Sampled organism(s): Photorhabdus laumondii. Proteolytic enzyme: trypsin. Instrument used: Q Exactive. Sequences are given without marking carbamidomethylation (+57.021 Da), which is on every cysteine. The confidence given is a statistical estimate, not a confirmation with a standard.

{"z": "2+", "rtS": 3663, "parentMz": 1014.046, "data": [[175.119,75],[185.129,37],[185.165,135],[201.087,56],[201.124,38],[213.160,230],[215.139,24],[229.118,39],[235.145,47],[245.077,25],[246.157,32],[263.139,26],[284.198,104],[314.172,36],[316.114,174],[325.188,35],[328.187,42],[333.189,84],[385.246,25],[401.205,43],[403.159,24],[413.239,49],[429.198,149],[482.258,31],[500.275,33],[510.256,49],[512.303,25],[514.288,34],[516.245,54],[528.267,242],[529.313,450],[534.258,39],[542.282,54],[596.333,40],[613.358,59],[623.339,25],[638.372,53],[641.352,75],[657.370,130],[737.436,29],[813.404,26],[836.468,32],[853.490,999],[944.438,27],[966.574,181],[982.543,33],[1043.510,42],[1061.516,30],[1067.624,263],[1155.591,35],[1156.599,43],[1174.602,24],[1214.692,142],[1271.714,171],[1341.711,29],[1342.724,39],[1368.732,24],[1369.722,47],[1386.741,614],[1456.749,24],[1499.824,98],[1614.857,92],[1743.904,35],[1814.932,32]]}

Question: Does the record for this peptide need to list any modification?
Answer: Yes, it has deamidation on N7.

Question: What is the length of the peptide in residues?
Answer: It has 19 residues.

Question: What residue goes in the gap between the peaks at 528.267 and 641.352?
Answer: A gap of 113.085 fits leucine or isoleucine (L/I), residue mass 113.084.

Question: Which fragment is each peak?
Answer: {"y1": 175.119, "int LA": 185.129, "a2": 185.165, "int AE": 201.087, "int DI-CO": 201.124, "b2": 213.160, "int TL": 215.139, "int DI": 229.118, "int ED": 245.077, "y2": 246.157, "b3": 284.198, "int LAE": 314.172, "int AED": 316.114, "int PVQ": 325.188, "y3": 333.189, "a4": 385.246, "b4": 413.239, "int LAED": 429.198, "a5": 500.275, "b5-H2O": 510.256, "b5": 528.267, "y5": 529.313, "a6": 613.358, "b6-H2O": 623.339, "b6": 641.352, "y6": 657.370, "b8": 813.404, "y8-NH3": 836.468, "y8": 853.490, "y9": 966.574, "b10-H2O": 1043.510, "b10": 1061.516, "y10": 1067.624, "b11-H2O": 1156.599, "b11": 1174.602, "y11": 1214.692, "y12": 1271.714, "y13-H2O": 1368.732, "y13-NH3": 1369.722, "y13": 1386.741, "y14": 1499.824, "y15": 1614.857, "y16": 1743.904, "y17": 1814.932}

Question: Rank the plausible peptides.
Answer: VLAEDIN(+0.98)GFTLPVQPVSAR (high)

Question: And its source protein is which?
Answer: Amidohydrolase (GPY51_09510, A0A6L9JIN1), residues 55 to 73.

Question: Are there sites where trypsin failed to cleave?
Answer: The peptide contains none.